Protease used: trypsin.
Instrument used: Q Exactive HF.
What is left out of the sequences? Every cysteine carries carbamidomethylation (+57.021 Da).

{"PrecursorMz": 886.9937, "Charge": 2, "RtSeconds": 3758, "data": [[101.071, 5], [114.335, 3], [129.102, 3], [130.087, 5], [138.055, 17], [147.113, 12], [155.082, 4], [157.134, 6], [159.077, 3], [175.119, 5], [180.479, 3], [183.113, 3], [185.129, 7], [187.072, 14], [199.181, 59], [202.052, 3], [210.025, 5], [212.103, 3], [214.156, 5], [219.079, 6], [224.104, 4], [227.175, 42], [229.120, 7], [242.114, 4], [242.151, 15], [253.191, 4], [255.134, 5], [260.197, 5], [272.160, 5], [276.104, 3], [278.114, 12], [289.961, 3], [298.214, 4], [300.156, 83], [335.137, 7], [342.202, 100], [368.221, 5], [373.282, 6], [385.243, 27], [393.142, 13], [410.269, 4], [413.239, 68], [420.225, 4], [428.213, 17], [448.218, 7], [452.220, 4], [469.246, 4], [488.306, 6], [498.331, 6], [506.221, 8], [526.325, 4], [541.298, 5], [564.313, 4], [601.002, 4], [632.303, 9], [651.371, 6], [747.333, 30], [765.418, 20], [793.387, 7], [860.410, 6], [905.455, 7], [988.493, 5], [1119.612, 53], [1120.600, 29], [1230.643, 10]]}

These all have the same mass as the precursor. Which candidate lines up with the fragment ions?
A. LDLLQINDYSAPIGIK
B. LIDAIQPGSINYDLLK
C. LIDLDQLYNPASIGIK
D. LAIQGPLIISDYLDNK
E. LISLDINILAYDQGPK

Option B. Per candidate, the matched b and y ions number 4 for A, 11 for B, 4 for C, 3 for D and 2 for E.

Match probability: 0.99
What each peak is:
imm. Q: 101.071
y1-H2O: 129.102
y1-NH3: 130.087
y1: 147.113
internal-PG: 155.082
internal-AI-CO: 157.134
internal-DA-CO: 159.077
internal-AI: 185.129
internal-DA: 187.072
a2: 199.181
internal-IQ-CO: 214.156
internal-PGS-H2O: 224.104
b2: 227.175
internal-ID: 229.120
internal-PGS: 242.114
internal-IQ: 242.151
y2: 260.197
internal-NY: 278.114
internal-IDA: 300.156
b3: 342.202
y3: 373.282
a4: 385.243
internal-NYD: 393.142
b4: 413.239
internal-DAIQ: 428.213
y4: 488.306
a5: 498.331
internal-INYD: 506.221
b5: 526.325
internal-PGSINY: 632.303
y5: 651.371
y6: 765.418
y10: 1119.612
y11-NH3: 1230.643